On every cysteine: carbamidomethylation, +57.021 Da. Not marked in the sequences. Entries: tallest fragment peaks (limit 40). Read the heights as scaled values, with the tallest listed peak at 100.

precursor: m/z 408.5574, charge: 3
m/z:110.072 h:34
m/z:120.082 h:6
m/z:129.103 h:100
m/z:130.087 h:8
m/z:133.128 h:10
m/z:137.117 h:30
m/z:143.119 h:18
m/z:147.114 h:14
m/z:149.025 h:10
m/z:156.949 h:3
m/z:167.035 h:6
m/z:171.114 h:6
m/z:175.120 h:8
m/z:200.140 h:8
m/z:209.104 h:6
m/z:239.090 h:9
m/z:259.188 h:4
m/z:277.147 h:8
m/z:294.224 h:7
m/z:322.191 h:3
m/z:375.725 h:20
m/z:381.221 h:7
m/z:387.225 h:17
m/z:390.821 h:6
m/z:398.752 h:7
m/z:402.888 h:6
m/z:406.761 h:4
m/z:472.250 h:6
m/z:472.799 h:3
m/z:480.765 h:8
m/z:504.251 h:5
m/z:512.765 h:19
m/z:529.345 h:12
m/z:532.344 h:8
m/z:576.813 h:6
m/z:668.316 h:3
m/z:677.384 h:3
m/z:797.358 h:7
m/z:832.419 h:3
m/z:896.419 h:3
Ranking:
- AKKVEDM(ox)MKK	60%
- AKKVEDMM(ox)KK	40%
Too few site-determining ions to place the modification firmly.
Fragment assignments for the leading candidate:
mz,ion
129.103,y1-H2O
512.765,y8++
387.225,parent-CH4SO+++
147.114,y1
130.087,y1-NH3
480.765,y8-CH4SO++
277.147,y4++
200.140,b2
797.358,y6
576.813,y9++
504.251,y8-NH3++
668.316,y5
896.419,y7

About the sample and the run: Biological source: Homo sapiens. Conditions of this sample: extract: whole proteome; method: triplex SILAC (light/medium/heavy), basic reversed-phase fractionation, Q Exactive; silac mix: light DMSO, medium lenalidomide 1 uM, heavy lenalidomide 10 uM; fraction: 21. The enzyme used for digestion was trypsin. Fragmentation technique: HCD.